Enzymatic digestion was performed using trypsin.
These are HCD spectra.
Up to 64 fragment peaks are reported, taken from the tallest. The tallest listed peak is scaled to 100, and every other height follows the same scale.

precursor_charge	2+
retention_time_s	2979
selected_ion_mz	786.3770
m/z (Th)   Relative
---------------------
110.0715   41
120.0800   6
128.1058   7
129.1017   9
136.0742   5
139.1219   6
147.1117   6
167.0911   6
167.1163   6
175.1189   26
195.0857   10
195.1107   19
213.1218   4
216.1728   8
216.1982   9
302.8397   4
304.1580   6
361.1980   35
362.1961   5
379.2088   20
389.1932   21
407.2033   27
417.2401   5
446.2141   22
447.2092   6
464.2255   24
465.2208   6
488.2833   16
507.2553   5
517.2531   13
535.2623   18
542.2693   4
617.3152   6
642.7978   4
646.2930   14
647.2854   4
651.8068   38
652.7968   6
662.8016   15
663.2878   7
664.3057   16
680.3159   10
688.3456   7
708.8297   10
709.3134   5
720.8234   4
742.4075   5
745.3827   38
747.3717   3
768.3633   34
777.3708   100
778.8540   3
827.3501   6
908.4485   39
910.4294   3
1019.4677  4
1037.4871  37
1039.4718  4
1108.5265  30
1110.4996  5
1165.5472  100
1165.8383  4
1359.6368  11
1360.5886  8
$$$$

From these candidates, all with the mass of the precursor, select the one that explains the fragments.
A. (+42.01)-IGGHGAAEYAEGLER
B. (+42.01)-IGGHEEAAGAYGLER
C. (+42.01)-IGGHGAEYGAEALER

C, which is (+42.01)-IGGHGAEYGAEALER. In terms of matched b and y ions, the counts are 14 for A, 10 for B and 18 for C.

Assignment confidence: 90%
Annotation: 110.0715: immonium H | 128.1058: a(1) | 136.0742: immonium Y | 167.0911: int GH-28 | 175.1189: y(1) | 195.0857: int GH | 195.1107: b(2)-18 | 213.1218: b(2) | 304.1580: y(2) | 379.2088: a(4) | 389.1932: b(4)-18 | 407.2033: b(4) | 417.2401: y(3) | 446.2141: b(5)-18 | 464.2255: b(5) | 488.2833: y(4) | 517.2531: b(6)-18 | 535.2623: b(6) | 642.7978: y(12)-18(2+) | 646.2930: b(7)-18 | 651.8068: y(12)(2+) | 664.3057: b(7) | 680.3159: y(13)(2+) | 708.8297: y(14)(2+) | 745.3827: y(7) | 777.3708: precursor-18(2+) | 908.4485: y(8) | 1019.4677: y(9)-18 | 1037.4871: y(9) | 1108.5265: y(10) | 1165.5472: y(11) | 1359.6368: y(13)